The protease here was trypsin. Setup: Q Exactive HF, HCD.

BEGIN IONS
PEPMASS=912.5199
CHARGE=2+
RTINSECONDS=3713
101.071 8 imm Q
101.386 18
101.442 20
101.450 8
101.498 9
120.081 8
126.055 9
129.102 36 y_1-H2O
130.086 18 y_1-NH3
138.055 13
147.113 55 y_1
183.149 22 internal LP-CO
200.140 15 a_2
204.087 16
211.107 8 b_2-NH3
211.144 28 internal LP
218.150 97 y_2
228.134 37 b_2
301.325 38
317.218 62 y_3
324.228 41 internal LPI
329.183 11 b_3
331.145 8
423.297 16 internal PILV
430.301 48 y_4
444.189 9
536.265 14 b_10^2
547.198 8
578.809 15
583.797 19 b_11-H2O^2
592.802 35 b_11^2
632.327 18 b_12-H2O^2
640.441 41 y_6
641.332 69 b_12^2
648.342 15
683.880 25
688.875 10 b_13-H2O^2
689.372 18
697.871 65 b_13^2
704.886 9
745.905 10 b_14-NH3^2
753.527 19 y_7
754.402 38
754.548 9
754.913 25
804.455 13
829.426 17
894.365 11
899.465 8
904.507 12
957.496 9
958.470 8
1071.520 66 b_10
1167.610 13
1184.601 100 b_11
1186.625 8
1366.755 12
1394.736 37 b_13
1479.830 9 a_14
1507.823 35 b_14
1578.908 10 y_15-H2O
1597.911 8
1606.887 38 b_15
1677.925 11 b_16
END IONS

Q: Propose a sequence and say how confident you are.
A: VQTASGQRQDLPILVAK - 99%

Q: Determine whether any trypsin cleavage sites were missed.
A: The number of missed sites is 1: after R8.

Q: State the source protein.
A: Neurocan core protein (Ncan, P55066), residues 80 to 96.

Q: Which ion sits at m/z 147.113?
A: m/z: 147.113 | Ion: y_1 | Description: the last residue (K), charge 1+